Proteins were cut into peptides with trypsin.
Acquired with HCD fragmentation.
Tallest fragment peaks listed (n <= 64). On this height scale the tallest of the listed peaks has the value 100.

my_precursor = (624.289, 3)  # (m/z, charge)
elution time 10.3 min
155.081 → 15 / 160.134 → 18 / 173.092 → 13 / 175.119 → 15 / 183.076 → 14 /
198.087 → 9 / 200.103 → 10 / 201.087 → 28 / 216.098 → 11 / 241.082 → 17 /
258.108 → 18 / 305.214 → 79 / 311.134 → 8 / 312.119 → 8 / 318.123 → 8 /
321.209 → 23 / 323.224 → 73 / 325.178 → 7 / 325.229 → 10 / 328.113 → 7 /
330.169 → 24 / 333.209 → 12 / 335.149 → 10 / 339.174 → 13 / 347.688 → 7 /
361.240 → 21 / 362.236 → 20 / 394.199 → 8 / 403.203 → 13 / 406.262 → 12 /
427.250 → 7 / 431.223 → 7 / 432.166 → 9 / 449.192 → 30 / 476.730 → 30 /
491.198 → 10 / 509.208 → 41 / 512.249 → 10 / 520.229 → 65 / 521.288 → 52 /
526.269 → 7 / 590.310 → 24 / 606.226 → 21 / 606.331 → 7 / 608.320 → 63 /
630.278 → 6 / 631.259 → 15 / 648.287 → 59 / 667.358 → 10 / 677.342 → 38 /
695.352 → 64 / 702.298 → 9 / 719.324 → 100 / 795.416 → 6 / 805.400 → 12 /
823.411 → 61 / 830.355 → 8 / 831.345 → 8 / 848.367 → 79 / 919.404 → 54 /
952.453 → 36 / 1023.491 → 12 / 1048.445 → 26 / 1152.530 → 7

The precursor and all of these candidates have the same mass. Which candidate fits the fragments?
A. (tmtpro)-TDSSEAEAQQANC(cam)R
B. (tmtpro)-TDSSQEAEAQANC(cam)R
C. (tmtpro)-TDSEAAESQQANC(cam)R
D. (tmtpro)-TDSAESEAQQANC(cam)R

Answer B: (tmtpro)-TDSSQEAEAQANC(cam)R. Count of matched b and y ions: 9 for A, 17 for B, 8 for C and 8 for D.

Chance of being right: 0.99
Peak assignments: int. EA-CO 173.092; y1 175.119; int. EA-H2O 183.076; int. SQ-H2O 198.087; int. AQ 200.103; int. EA 201.087; int. SQ 216.098; int. QE 258.108; cleaved tag 305.214; y2-NH3 318.123; y2 335.149; b1 406.262; y3-NH3 432.166; y3 449.192; y4 520.229; b2 521.288; b3-H2O 590.310; b3 608.320; y5-NH3 631.259; y5 648.287; a4 667.358; b4-H2O 677.342; b4 695.352; y6-NH3 702.298; y6 719.324; a5 795.416; b5-H2O 805.400; b5 823.411; y7-H2O 830.355; y7-NH3 831.345; y7 848.367; y8 919.404; b6 952.453; b7 1023.491; y9 1048.445; b8 1152.530